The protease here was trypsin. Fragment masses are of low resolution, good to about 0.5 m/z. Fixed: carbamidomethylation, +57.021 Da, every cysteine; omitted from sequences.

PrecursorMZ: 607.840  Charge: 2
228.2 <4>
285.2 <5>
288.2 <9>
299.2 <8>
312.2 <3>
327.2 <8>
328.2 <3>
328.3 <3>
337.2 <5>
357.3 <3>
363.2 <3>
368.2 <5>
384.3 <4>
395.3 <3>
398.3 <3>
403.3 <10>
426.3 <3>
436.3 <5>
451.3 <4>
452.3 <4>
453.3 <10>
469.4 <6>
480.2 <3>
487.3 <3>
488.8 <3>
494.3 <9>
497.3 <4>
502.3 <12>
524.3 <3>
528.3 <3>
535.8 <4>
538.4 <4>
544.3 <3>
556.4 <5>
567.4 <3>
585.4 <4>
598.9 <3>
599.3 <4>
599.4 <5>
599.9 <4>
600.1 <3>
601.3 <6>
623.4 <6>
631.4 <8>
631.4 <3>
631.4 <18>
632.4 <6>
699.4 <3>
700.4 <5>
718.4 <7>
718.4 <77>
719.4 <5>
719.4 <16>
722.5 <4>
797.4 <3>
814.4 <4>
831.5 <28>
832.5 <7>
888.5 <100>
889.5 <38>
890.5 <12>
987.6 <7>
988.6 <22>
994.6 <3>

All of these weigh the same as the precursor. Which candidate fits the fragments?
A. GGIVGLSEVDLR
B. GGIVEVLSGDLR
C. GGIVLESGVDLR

The answer is A. Match counts for b and y ions: 13 for A, 7 for B and 8 for C.

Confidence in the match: confident
Interpreted peaks: 228.2 (b3+); 288.2 (y2+); 299.2 (a4+); 327.2 (b4+); 384.3 (b5+); 403.3 (y3+); 469.4 (a6+); 494.3 (y9++); 497.3 (b6+); 502.3 (y4+); 556.4 (a7+); 631.4 (y5+); 632.4 (y5+ isotope); 700.4 (y6-H2O+); 718.4 (y6+); 719.4 (y6+ isotope); 831.5 (y7+); 832.5 (y7+ isotope); 888.5 (y8+); 889.5 (y8+ isotope); 987.6 (y9+)